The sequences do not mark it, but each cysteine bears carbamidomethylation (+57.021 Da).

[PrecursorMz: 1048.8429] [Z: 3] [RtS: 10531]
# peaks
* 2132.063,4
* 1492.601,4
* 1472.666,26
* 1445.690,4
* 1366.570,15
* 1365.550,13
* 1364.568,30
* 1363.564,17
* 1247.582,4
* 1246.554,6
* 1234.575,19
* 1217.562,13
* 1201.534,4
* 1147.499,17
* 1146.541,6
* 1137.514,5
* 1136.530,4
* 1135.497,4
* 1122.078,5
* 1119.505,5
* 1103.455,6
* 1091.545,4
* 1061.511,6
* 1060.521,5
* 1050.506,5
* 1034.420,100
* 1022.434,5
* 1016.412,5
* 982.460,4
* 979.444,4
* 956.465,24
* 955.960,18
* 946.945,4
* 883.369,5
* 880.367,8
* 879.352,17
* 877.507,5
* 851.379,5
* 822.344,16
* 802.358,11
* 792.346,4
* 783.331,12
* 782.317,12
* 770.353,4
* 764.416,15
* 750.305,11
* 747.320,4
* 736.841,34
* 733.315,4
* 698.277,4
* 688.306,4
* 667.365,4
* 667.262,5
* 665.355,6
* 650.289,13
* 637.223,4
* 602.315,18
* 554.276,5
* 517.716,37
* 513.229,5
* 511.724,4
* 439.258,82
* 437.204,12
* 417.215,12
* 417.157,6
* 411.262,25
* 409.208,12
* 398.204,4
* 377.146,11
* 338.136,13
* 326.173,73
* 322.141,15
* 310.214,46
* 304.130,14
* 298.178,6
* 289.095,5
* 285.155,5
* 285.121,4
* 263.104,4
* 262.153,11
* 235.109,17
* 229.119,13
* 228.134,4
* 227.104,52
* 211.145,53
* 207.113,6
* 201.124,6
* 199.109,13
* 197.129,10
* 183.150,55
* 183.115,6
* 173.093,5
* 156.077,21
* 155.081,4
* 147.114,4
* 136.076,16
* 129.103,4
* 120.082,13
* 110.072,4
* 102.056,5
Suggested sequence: YASICQQNGLVPIVEPEVIPDGDHDLEH - 99%
Mods: only the fixed ones; Formula: C137H210N36O47S; Theoretical neutral mass: 3143.4870 Da; Explained intensity: 52%; Cleavages seen: 16 of 27; From protein: Fructose-bisphosphate aldolase B (ALDOB, P05062); Protein's organism: Homo sapiens; Neutral mass: 3143.507 Da; Stretches of unproven order: Y1-A2, I4-Q7, N8-G9, L10-V11, P12-E15, P20-D21, G22-D23
Ion assignments: 1034.420 y9; 439.258 int. PIVE; 326.173 int. VEP; 310.214 int. LVP; 517.716 y9^2; 736.841 y13^2; 1472.666 y13; 956.465 y17^2 13C; 156.077 y1; 1234.575 b11; 955.960 y17^2; 235.109 b2; 1147.499 y10; 822.344 y7; 136.076 imm. Y; 322.141 b3; 304.130 b3-H2O; 1217.562 b11-NH3; 650.289 y5; 417.215 b4-H2O; 207.113 a2; 665.355 int. PIVEPE; 1246.554 y11; 417.157 int. CQQ; 1022.434 b9; 851.379 b7; 1016.412 y9-H2O; 102.056 imm. E; 285.155 int. NGL; 513.229 y4; 398.204 y3; 946.945 y17-H2O^2; 110.072 imm. H; 747.320 y6-H2O; 285.121 y2; 688.306 y12^2; 637.223 int. PDGDHD; 792.346 y14-H2O^2

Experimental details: Taxon: Homo sapiens. Sample conditions: method: Q Exactive, LC-MS/MS. The spectra were recorded with HCD fragmentation.